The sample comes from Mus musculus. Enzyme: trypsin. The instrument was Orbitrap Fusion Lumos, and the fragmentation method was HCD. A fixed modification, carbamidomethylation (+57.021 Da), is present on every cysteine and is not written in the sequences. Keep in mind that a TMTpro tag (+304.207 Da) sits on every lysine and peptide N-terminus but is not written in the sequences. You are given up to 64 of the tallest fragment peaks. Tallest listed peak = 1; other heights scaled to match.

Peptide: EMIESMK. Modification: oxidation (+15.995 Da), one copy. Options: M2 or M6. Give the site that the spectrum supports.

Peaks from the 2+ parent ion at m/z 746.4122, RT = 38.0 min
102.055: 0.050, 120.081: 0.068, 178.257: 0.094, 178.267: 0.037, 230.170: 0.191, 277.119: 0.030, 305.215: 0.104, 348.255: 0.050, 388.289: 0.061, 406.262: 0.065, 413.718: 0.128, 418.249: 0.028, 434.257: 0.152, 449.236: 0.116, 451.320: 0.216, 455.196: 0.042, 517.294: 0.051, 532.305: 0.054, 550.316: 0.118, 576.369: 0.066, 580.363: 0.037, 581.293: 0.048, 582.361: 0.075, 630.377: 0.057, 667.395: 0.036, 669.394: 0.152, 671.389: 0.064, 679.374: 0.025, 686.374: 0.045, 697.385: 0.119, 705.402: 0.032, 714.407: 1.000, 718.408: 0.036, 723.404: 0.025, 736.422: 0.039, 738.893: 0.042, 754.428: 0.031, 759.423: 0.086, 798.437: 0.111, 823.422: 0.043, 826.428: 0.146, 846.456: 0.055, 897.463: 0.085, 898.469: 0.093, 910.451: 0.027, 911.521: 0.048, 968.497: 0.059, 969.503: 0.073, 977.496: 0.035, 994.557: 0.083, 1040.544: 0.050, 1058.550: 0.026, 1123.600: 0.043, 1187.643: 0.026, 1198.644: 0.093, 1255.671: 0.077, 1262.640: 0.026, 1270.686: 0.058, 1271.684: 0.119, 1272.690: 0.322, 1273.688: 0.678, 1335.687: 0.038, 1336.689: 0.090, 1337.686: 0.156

Site = M2; peptide = EM(ox)IESMK. The modification must be on M2, not on M6, to fit y2 at 582.361, y3 at 669.394 and y4 at 798.437.

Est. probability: 0.90
Identified fragments:
- 102.055: imm. E
- 305.215: whole tag
- 406.262: a1
- 434.257: b1
- 451.320: y1
- 517.294: b2-CH4SO
- 581.293: b2
- 582.361: y2
- 630.377: b3-CH4SO
- 669.394: y3
- 714.407: precursor-CH4SO 2+
- 759.423: b4-CH4SO
- 798.437: y4
- 823.422: b4
- 846.456: b5-CH4SO
- 910.451: b5
- 911.521: y5
- 977.496: b6-CH4SO
- 994.557: y6-CH4SO
- 1040.544: y6-H2O
- 1058.550: y6